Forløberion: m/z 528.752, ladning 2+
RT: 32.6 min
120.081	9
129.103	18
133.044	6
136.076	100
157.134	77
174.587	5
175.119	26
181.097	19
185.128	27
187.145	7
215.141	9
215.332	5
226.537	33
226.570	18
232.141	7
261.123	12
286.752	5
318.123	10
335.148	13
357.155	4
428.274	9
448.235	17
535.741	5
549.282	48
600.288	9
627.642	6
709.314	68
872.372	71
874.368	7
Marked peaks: 175.119: y1 +R | 335.148: y2 +C[Carbamidomethyl] | 448.235: y3 +I | 549.282: y4 +T | 709.314: y5 +C[Carbamidomethyl] | 872.372: y6 +Y | 185.128: b2 +AL | 318.123: y2-NH3 | 157.134: a2 | 187.145: int. TI-CO | 215.141: int. TI | 133.044: imm. C(cam) | 136.076: imm. Y
First choice: ALYC[Carbamidomethyl]TIC[Carbamidomethyl]R
Confidence: very high
PTMs: carbamidomethylation on C4 and carbamidomethylation on C7
Molecular formula: C44H73N13O13S2
Bond coverage: 6 of 7
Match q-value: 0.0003
Neutral mass: 1055.489 Da

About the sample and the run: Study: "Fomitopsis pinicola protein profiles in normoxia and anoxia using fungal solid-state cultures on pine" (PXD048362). The biological material was derived from Fomitopsis pinicola. Digestion: trypsin. Acquired on Orbitrap Exploris 480.